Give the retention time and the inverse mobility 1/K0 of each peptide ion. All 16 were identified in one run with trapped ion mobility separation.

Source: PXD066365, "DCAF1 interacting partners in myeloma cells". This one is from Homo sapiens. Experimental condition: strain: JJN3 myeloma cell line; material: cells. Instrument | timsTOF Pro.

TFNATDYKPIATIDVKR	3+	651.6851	67.1	0.918
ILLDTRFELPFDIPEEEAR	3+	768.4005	106.5	0.917
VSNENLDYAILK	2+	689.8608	72.7	0.967
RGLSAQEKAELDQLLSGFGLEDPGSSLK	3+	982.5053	105.5	1.017
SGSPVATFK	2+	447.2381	40.0	0.746
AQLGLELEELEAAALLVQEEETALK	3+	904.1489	118.7	1.123
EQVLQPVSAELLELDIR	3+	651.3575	105.8	0.933
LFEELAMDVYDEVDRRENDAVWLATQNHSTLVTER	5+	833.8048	109.2	1.023
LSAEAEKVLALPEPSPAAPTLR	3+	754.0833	87.2	0.880
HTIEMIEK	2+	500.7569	37.0	0.828
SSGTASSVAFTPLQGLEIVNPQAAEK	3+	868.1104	101.8	1.062
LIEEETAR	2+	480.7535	35.3	0.794
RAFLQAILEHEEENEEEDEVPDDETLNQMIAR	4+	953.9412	101.0	0.988
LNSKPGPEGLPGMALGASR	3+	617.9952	67.2	0.838
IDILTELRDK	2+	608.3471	76.9	0.929
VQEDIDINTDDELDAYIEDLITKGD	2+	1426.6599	114.8	1.435